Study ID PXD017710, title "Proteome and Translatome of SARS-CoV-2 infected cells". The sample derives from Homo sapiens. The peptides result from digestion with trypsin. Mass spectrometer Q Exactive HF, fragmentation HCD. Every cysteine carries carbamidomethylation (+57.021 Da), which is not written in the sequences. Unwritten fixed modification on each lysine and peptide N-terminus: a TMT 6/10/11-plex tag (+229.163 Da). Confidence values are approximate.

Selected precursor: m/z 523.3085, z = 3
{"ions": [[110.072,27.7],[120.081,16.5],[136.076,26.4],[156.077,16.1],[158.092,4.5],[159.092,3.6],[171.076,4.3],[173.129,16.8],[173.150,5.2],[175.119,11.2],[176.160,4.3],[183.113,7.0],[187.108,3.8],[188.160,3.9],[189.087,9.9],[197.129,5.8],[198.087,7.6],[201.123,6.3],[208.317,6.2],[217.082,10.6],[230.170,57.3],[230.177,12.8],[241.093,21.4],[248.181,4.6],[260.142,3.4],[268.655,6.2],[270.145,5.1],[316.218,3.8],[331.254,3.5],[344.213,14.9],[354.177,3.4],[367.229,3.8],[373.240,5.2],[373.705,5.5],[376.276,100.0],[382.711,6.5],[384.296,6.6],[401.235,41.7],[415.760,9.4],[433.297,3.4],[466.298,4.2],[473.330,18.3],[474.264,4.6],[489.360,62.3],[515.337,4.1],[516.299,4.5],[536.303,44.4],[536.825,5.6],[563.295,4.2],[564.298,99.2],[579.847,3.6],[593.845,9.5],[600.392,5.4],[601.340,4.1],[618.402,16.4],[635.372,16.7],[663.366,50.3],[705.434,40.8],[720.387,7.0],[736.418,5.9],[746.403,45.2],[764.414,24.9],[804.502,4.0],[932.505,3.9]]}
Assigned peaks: 376.28 y1 +K, 489.36 y2 +I, 618.40 y3 +E, 705.43 y4 +S, 804.50 y5 +V, 344.21 b1 +N, 401.24 b2 +G, 564.30 b3 +Y, 663.37 b4 +V, 764.41 b5 +T, 600.39 y3-H2O, 746.40 b5-H2O, 932.51 b7-H2O, 316.22 a1, 373.24 a2, 536.30 a3, 635.37 a4, 736.42 a5, 173.13 int(VT-CO), 183.11 int(VT-H2O), 187.11 int(VS), 189.09 int(SE-CO), 201.12 int(VT), 217.08 int(SE), 136.08 Imm-Y, 230.17 tag ion
Best candidate: NGYVTVSEIK [0.99]
PTMs: only the fixed ones; Source protein: Vacuolar-sorting protein SNF8 (SNF8, Q96H20); Measured neutral mass: 1566.904 Da; Residues whose order the peaks leave open: none